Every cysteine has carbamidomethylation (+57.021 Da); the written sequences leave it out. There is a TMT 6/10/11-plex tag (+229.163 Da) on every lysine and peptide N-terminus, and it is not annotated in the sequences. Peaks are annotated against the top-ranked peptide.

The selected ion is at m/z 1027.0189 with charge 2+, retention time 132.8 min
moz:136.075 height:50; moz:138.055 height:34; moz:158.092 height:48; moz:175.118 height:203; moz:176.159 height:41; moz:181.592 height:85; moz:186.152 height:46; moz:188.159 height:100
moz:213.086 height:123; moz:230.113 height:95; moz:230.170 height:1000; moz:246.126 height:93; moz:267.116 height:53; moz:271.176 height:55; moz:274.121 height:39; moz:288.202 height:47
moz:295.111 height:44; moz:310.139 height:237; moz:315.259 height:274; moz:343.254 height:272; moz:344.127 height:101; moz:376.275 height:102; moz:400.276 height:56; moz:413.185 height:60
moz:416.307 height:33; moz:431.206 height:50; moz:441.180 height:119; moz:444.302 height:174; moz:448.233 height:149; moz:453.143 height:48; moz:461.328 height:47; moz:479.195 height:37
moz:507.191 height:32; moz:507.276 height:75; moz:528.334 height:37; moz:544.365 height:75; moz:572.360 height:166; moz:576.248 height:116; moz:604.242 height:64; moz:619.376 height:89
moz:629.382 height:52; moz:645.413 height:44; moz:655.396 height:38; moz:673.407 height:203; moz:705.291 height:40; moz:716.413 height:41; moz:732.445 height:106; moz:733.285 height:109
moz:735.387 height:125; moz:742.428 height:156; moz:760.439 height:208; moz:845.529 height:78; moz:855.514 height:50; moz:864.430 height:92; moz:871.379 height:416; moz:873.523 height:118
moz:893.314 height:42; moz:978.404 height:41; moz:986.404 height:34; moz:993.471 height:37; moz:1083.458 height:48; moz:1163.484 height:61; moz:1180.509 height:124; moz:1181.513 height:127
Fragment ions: 175.118 (y(1)) | 288.202 (y(2)) | 448.233 (y(3)) | 871.379 (y(6)) | 986.404 (y(7)) | 1083.458 (y(8)) | 1180.509 (y(9)) | 343.254 (b(1)) | 444.302 (b(2)) | 572.360 (b(3)) | 673.407 (b(4)) | 760.439 (b(5)) | 873.523 (b(6)) | 158.092 (y(1)-NH3) | 271.176 (y(2)-NH3) | 431.206 (y(3)-NH3) | 1163.484 (y(9)-NH3) | 655.396 (b(4)-H2O) | 742.428 (b(5)-H2O) | 855.514 (b(6)-H2O) | 315.259 (a(1)) | 416.307 (a(2)) | 544.365 (a(3)) | 645.413 (a(4)) | 732.445 (a(5)) | 845.529 (a(6)) | 213.086 (PD internal) | 230.113 (TQ internal) | 246.126 (CL-CO internal) | 267.116 (MY-CO internal) | 274.121 (CL internal) | 295.111 (MY internal) | 310.139 (PPD internal) | 344.127 (PDM internal) | 441.180 (PPDM internal) | 453.143 (YEC internal) | 507.191 (PDMY internal) | 604.242 (PPDMY internal) | 733.285 (PPDMYE internal) | 136.075 (Imm-Y) | 230.170 (whole tag) | 1181.513 (y(9) 13C)
Peptide: ITQTSLPPDMYECLR (99%)
Mods: only the fixed ones
Elemental formula: C86[13C]4H146N21[15N]O28S2
Theoretical neutral mass: 2052.0223 Da
Intensity explained: 80%
Bonds covered: 12 of 14
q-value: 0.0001
Measured neutral mass: 2052.023 Da
Order taken from the database: M10-E12

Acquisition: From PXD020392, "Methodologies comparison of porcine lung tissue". Derived from Sus scrofa domesticus. Sample details: material: lung tissue; tmt mix: control and hydrogen sulfide inhalation lung samples; fraction: fraction 4. The proteins were cleaved with trypsin. Fragment spectra were generated by HCD and measured on Orbitrap Fusion Lumos.